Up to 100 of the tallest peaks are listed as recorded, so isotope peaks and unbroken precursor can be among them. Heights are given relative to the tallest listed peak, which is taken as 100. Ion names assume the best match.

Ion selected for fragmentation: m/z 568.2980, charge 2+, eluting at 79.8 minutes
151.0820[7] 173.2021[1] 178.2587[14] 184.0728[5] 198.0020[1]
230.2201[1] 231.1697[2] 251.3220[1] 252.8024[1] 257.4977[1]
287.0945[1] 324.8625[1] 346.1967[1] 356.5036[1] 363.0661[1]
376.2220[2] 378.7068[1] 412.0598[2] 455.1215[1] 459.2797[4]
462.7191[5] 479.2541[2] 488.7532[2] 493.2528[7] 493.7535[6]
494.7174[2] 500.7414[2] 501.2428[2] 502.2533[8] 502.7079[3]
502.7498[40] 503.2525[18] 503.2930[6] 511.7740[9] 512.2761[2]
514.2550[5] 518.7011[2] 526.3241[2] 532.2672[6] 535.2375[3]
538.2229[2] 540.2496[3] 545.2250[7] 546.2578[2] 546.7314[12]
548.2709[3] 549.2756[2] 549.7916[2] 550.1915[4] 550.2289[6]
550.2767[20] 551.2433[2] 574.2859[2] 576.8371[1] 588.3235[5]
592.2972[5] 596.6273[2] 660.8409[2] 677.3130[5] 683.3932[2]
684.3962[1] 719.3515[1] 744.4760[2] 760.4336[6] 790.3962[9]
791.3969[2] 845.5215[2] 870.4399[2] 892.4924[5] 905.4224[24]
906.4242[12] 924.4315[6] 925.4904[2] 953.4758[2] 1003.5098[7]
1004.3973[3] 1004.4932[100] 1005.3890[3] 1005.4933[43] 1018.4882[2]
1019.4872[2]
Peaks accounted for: 231.1697 y2+ +VL, 346.1967 y3+ +D, 459.2797 y4+ +L, 588.3235 y5+ +E, 548.2709 b5+, 677.3130 b6+ +E, 790.3962 b7+ +L, 905.4224 b8+ +D, 1004.4932 b9+ +V, 549.2756 b5+ M+1, 791.3969 b7+ M+1, 906.4242 b8+ M+1, 1005.4933 b9+ M+1
Leading candidate: LPSSYELDVL - probable / LGFTEEVEVI - unlikely
Molecular formula: C52H82N10O18 | Error: +0.5 ppm | Intensity explained: 42% | Backbone bonds with an ion: 5 of 9 | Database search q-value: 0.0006 | Protein match: Polycomb group RING finger protein 5 (PCGF5, Q86SE9) | Organism: Homo sapiens | Neutral mass: 1134.581 Da | Residues whose order the peaks leave open: L1-Y5

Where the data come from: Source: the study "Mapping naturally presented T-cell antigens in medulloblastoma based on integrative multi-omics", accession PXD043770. Organism: Homo sapiens. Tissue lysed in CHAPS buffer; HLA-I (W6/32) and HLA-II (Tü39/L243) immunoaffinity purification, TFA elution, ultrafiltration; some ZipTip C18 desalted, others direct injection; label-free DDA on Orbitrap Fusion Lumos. No protease step here; the peptides were measured undigested. Spectra were acquired by CID fragmentation; the instrument was Orbitrap Fusion Lumos.